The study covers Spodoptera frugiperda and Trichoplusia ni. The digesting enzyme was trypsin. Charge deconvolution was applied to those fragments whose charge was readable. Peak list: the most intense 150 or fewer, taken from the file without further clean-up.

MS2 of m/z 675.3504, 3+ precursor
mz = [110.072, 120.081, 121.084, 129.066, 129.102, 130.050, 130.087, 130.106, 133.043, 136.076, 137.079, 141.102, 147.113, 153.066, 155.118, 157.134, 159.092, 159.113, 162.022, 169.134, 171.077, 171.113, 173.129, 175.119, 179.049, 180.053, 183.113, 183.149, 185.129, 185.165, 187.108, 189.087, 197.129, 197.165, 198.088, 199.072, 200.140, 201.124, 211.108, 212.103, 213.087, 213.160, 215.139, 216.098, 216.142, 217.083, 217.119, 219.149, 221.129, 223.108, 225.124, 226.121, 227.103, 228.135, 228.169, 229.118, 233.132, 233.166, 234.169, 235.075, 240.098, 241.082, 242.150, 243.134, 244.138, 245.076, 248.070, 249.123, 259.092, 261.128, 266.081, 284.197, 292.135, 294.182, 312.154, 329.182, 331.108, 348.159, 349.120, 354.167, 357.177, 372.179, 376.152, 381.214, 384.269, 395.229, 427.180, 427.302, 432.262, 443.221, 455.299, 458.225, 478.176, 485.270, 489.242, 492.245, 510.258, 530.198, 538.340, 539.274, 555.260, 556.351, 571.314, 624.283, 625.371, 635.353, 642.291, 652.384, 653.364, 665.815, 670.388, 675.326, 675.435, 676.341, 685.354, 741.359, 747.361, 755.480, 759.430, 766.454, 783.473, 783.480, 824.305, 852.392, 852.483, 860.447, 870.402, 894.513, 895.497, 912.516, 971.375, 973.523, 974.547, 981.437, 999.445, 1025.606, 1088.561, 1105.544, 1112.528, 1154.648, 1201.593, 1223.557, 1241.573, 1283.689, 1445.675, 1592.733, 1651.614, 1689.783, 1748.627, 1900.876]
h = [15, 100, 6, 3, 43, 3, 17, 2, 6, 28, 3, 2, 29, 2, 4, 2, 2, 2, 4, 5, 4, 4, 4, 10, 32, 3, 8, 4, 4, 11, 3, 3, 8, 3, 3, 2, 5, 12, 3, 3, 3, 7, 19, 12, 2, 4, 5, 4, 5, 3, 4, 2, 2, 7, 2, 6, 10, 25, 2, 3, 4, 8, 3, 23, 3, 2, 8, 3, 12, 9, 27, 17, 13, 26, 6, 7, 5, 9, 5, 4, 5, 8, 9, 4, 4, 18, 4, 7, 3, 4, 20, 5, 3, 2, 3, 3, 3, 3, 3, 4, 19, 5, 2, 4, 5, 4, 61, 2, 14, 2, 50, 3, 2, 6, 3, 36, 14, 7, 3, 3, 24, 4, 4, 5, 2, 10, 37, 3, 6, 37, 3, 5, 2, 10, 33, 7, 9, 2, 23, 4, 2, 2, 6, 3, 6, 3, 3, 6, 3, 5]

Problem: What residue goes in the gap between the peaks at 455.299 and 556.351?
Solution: Measured gap 101.052 versus residue mass 101.048: a match to threonine (T).

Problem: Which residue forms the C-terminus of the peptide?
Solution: Residue: lysine (K).

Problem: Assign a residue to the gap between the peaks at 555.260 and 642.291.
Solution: It works out to 87.031, which fits serine (S) (residue mass 87.032).

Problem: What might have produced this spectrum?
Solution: KVAGVTNIELEEVSC(cam)TFK [98%]

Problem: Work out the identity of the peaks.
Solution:
120.081 immonium F
121.084 immonium F iso1
129.066 internal AG
129.102 y1-H2O
130.087 y1-NH3
130.106 y1-H2O iso1
133.043 immonium C(cam)
141.102 b3-H2O^2+
147.113 y1
159.113 internal VS-CO
171.113 internal VA
173.129 internal VT-CO
183.113 internal VT-H2O
187.108 internal VS
198.088 internal TN-H2O
200.140 internal NI-CO
201.124 internal VT
211.108 internal EV-H2O
215.139 internal IE-CO
216.098 internal TN
216.142 internal IE-CO iso1
219.149 b5-H2O^2+
221.129 internal TF-CO
225.124 internal IE-H2O
228.135 internal NI
228.169 b2
229.118 internal EV
241.082 internal EE-H2O
243.134 internal IE
244.138 internal IE iso1
248.070 internal SC(cam)
249.123 internal TF
259.092 internal EE
294.182 y2
329.182 internal TNI
331.108 internal SC(cam)T-H2O
349.120 internal SC(cam)T
354.167 internal ELE-H2O
357.177 internal NIE
372.179 internal ELE
395.229 y3
427.302 a5
455.299 b5
458.225 internal TNIE
538.340 b6-H2O
555.260 y4
556.351 b6
624.283 y5-H2O
642.291 y5
652.384 b7-H2O
653.364 b7-NH3
670.388 b7
741.359 y6
755.480 a8
783.473 b8
852.392 y7-H2O
870.402 y7
894.513 b9-H2O
895.497 b9-NH3
912.516 b9
981.437 y8-H2O
999.445 y8
1025.606 b10
1112.528 y9
1154.648 b11
1223.557 y10-H2O
1241.573 y10
1283.689 b12

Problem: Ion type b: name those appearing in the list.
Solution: b2, b5, b6, b7, b8, b9, b10, b11 and b12.

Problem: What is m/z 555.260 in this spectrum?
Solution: You are looking at y4 at m/z 555.260, which corresponds to the last 4 residues (CTFK), charge 1+.

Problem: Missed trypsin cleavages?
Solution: Yes; the enzyme missed 1, after K1.